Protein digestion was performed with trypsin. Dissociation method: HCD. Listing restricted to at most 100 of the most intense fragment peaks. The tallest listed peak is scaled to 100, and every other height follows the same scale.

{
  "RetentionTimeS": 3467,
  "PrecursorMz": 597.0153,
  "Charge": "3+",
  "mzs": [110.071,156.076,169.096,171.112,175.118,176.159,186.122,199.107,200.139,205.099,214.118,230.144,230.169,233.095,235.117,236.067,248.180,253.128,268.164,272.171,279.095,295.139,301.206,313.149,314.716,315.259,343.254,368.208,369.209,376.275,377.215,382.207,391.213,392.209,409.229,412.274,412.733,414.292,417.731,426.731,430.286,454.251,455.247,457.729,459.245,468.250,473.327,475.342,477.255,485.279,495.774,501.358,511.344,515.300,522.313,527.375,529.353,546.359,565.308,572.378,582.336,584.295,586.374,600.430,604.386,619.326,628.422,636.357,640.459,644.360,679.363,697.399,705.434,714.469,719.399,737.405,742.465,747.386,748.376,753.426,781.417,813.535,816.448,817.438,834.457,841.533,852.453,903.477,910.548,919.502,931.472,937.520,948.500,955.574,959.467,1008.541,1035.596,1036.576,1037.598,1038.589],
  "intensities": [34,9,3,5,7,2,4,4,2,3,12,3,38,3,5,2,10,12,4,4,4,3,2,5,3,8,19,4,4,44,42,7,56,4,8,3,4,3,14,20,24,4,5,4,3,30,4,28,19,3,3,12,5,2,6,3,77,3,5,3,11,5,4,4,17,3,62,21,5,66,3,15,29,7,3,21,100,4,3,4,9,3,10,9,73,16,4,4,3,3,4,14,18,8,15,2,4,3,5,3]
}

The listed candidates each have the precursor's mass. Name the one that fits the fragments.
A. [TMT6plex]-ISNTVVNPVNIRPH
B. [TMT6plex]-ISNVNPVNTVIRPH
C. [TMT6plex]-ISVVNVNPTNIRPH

The answer is C, [TMT6plex]-ISVVNVNPTNIRPH. Matches among the b and y ions: 7 for A, 6 for B and 17 for C.

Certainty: high, 99%
Identified fragments: 742.465 (b5), 529.353 (b3), 834.457 (y7), 628.422 (b4), 230.169 (tag ion), 110.071 (imm(H)), 430.286 (b2), 737.405 (y6), 636.357 (y5), 343.254 (b1), 948.500 (y8), 841.533 (b6), 417.731 (y7^2), 253.128 (y2), 501.358 (a3), 214.118 (int(VN)), 582.336 (int(PTNIR)), 816.448 (y7-H2O), 156.076 (y1), 315.259 (a1), 409.229 (y3), 955.574 (b7), 714.469 (a5), 522.313 (y4), 511.344 (b3-H2O), 313.149 (int(NPT)), 171.112 (int(PT-CO)), 235.117 (y2-H2O), 369.209 (y6^2), 931.472 (y8-NH3), 600.430 (a4), 199.107 (int(PT)), 186.122 (int(VN-CO)), 1035.596 (b8-NH3), 412.274 (b2-H2O), 719.399 (y6-H2O), 619.326 (y5-NH3), 813.535 (a6), 485.279 (int(TNIR)), 295.139 (int(NPT-H2O))